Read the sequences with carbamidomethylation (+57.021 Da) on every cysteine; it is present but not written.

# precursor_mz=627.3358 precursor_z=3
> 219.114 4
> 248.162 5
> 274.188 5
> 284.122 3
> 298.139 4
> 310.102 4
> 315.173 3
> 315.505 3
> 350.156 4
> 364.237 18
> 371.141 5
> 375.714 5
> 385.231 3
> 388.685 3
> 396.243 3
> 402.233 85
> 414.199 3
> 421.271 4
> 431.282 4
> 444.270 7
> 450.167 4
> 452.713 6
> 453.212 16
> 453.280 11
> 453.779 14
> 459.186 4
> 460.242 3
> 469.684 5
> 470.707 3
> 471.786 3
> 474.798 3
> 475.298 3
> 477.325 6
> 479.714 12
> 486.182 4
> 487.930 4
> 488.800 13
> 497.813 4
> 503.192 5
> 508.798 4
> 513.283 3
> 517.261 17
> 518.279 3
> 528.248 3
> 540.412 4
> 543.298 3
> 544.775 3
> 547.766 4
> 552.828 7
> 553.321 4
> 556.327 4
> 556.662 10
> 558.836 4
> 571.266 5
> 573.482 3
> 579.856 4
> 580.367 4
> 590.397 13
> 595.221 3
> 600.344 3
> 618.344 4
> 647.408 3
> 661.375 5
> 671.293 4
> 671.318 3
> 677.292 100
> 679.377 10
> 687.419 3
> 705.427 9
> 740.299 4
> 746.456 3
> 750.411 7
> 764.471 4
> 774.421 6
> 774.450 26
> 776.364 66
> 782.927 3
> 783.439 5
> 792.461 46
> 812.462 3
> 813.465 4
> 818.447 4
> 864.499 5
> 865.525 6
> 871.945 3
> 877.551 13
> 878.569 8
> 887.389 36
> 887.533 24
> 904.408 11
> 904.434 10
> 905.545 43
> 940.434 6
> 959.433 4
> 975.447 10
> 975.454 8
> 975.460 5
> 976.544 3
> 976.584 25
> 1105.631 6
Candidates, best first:
* LLHLLDSLAQVCDPGTK, firm
Formula: C82H138N22O26S | Share of listed intensity explained: 66% | Bond coverage: 12 of 16 | Source protein: Pilus assembly ATPase CpaE (cpaE, A0A0H3CAK9) | Location: 190-206 | Taxon: Caulobacter vibrioides | Order not shown by the fragments: L1-H3, P14-G15, T16-K17
Marked peaks: 248.162 -> y2 | 402.233 -> y4 | 517.261 -> y5 | 677.292 -> y6 | 776.364 -> y7 | 388.685 -> y7^2 | 904.408 -> y8 | 452.713 -> y8^2 | 975.454 -> y9 | 544.775 -> y10^2 | 364.237 -> b3 | 477.325 -> b4 | 590.397 -> b5 | 705.427 -> b6 | 792.461 -> b7 | 905.545 -> b8 | 453.280 -> b8^2 | 976.584 -> b9 | 488.800 -> b9^2 | 552.828 -> b10^2 | 887.389 -> y8-NH3 | 479.714 -> y9-NH3^2 | 687.419 -> b6-H2O | 774.450 -> b7-H2O | 887.533 -> b8-H2O | 444.270 -> b8-H2O^2 | 764.471 -> a7 | 877.551 -> a8 | 503.192 -> int. QVCD

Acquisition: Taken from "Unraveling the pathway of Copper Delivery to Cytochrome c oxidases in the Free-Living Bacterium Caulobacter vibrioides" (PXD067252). The sample analysed here came from Caulobacter vibrioides NA1000. Experimental condition: strain: NA1000; material: whole cells. Proteolysis was carried out with trypsin. MS/MS acquired on timsTOF Pro.